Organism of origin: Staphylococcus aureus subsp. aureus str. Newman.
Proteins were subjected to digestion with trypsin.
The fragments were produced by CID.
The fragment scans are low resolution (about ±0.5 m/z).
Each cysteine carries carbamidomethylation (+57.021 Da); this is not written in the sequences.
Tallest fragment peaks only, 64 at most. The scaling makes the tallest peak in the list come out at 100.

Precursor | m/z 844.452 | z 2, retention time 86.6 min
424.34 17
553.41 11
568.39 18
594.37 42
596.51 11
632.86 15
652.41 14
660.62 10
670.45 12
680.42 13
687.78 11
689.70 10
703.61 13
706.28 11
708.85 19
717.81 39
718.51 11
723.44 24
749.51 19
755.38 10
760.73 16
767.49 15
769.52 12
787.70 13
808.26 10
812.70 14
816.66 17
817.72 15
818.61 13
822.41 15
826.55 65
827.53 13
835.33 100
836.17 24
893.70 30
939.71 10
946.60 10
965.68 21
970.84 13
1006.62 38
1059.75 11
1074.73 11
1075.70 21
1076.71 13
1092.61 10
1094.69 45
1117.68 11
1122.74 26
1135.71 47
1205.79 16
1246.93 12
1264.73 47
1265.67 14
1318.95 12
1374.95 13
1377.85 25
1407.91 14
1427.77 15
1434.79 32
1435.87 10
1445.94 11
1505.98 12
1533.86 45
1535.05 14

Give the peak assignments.
- y4, 424.34
- y5, 553.41
- b10²⁺, 568.39
- b5, 594.37
- b6, 723.44
- b14²⁺, 767.49
- parent-H2O²⁺, 835.33
- b8, 893.70
- y9, 965.68
- b9, 1006.62
- y10, 1094.69
- b10-H2O, 1117.68
- b10, 1135.71
- b11, 1264.73
- b11 iso1, 1265.67
- b12, 1377.85
- b13, 1434.79
- b13 iso1, 1435.87
- b14, 1533.86
- b14 iso1, 1535.05

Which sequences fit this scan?
R[Label:13C(6)15N(4)]PNTDELGLEELGVK[Label:13C(6)15N(2)]
Assignment confidence: very strong, 99%
Also possible: none close

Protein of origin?
Dihydrolipoyl dehydrogenase (pdhD, P0A0E8), residues 275 to 289; it is shared, with other genes numbering 3.

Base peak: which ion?
The ion observed at m/z 835.33 is parent-H2O²⁺. It represents the whole peptide after loss of water.

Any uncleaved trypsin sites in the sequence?
None were missed.